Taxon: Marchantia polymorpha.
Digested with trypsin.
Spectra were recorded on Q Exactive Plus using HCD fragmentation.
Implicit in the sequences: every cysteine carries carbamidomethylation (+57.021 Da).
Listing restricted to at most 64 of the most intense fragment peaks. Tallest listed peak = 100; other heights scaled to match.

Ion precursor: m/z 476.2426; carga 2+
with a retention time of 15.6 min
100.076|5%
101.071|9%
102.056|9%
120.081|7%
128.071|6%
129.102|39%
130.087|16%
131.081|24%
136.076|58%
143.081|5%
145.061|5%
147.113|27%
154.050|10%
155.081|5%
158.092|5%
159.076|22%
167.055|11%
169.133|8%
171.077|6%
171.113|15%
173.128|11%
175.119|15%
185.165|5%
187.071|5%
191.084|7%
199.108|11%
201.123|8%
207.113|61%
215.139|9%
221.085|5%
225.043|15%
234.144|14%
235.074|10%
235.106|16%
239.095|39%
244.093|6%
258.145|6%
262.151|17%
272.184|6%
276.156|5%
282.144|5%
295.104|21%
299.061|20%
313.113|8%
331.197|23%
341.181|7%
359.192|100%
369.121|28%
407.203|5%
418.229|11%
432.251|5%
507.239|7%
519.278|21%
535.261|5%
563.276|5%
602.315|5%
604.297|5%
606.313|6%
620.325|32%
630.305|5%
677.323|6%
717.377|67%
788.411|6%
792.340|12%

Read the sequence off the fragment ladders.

Precursor m/z 476.2426, charge 2+, neutral mass 950.471 Da.

y series, C-terminal end first, starting from the mass of water plus a proton (19.018):
y1 147.113: +128.095 = K
y2 234.144: +87.031 = S
y3 331.197: +97.053 = P
y4 418.229: +87.032 = S
y5 519.278: +101.049 = T
y6 620.325: +101.047 = T
y7 717.377: +97.052 = P
y8 788.411: +71.034 = A
Step from the final y ion to the whole peptide (MH+): 163.07 = Y

Match = YAPTTSPSK, mass (calc.) = 950.471 Da.

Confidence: 0.99
Fragment matches: 359.192: y7++ | 717.377: y7 | 207.113: a2 | 136.076: Imm-Y | 129.102: y1-H2O | 620.325: y6 | 147.113: y1 | 331.197: y3 | 519.278: y5 | 130.087: y1-NH3 | 235.106: b2 | 171.113: internal-PT-CO | 234.144: y2 | 418.229: y4 | 199.108: internal-PT | 788.411: y8 | 602.315: y6-H2O